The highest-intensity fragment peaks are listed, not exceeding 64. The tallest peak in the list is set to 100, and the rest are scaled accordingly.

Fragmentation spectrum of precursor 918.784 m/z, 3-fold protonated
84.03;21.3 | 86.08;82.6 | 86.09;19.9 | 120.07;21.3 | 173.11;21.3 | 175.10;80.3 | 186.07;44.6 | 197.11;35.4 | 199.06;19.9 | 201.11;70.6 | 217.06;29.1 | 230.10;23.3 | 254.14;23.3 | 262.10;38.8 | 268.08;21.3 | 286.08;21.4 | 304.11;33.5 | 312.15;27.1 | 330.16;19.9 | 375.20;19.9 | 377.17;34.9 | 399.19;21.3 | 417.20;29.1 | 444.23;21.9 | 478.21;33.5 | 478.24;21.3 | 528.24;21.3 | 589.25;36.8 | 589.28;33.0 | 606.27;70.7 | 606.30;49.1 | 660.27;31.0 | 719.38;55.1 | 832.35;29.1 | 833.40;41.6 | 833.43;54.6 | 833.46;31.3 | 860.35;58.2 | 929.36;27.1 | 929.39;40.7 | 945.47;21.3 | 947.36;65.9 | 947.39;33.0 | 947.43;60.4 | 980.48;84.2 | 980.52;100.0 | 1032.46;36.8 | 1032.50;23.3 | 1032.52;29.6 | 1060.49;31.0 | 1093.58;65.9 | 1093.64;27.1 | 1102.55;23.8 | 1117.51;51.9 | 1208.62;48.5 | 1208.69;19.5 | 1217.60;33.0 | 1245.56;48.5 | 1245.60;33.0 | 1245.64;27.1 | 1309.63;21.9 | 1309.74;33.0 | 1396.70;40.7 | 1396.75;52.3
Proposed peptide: N[+0.9840]GSEDRAESIGQLSTDIFNIQTSDR [good, 85%]
Modifications: deamidation on N1 | Chemical formula: C112H180N34O47 | Bond coverage: 13 of 24 | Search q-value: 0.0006 | Protein match: Carboxypeptidase 1 (ypwA, P50848) | Organism: Bacillus subtilis | Residues whose order the peaks leave open: N1-R6, A7-E8, G11-Q12, Q21-R25
Matched peaks:
- internal RAES, 444.23
- y5-NH3, 589.25
- y5, 606.30
- b6, 660.27
- y6, 719.38
- a8, 832.35
- y7, 833.40
- b8, 860.35
- b9-H2O, 929.36
- b9, 947.36
- y8, 980.48
- b10, 1060.49
- y9, 1093.58
- y10, 1208.62
- b12, 1245.56
- y11, 1309.63
- y12, 1396.70

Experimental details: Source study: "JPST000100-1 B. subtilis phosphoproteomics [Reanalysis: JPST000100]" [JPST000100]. The specimen is from Bacillus subtilis. Sample details: extract: phosphopeptide enrichment. The digest was prepared with trypsin. Instrument: TripleTOF 5600.